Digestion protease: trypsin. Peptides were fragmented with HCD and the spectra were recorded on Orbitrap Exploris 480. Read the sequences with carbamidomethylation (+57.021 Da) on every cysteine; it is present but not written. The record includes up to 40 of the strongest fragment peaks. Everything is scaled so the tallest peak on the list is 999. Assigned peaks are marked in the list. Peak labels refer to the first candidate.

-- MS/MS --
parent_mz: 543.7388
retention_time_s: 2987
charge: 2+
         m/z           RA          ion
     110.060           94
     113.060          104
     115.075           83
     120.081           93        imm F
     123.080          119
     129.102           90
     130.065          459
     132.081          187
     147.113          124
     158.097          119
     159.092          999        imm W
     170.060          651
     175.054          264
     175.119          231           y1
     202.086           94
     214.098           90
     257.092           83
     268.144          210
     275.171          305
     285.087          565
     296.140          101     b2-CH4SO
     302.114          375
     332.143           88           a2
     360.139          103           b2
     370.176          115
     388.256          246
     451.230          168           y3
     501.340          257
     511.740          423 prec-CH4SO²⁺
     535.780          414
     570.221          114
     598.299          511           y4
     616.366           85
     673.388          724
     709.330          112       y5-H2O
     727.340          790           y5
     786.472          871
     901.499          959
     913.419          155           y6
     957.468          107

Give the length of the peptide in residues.
7 residues in total.

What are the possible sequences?
[Delta:H(2)C(2)]-M[Oxidation]WEFFER
Match probability: 90%

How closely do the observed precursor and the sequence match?
From the calculated m/z, 543.7393, an error of -0.9 ppm follows.

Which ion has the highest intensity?
The peak at m/z 159.092 comes from imm W, that is, the immonium ion of tryptophan.